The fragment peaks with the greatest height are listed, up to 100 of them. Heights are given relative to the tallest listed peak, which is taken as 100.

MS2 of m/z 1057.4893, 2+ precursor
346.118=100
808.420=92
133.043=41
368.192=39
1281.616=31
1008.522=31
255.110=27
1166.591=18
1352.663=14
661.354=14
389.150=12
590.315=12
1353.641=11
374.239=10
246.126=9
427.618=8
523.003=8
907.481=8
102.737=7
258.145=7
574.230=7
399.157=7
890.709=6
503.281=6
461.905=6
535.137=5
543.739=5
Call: ANC(cam)IDSTADSATVFASEVQK - very high, 99%
Modified residues: carbamidomethylation on C3; Formula: C87H140N24O35S; Calculated monoisotopic mass: 2112.9634 Da; Error: +0.3 ppm; Explained intensity: 74%; Bond coverage: 12 of 19; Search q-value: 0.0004; Neutral mass: 2112.964 Da; Order taken from the database: A1-C3, I4-D5, S6-T7, S10-A11, V18-K20
Peaks accounted for: [(346.118, "b3"), (808.420, "y7"), (133.043, "Imm-C(cam)"), (1281.616, "y12"), (1008.522, "y9"), (1166.591, "y11"), (1352.663, "y13"), (661.354, "y6"), (389.150, "int. C(cam)ID"), (590.315, "y5"), (374.239, "y3"), (907.481, "y8"), (258.145, "y2-NH3"), (574.230, "b5"), (503.281, "y4")]

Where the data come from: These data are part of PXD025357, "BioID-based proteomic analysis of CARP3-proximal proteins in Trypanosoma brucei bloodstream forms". Material from Trypanosoma brucei was analysed. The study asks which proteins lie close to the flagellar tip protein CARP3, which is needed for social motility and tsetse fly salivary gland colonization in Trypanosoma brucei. The sample: material: cells; time: bloodstream form. For digestion, trypsin was used. Acquisition instrument: Q Exactive. Fragment peaks have been charge-reduced to 1+ wherever their charge could be determined.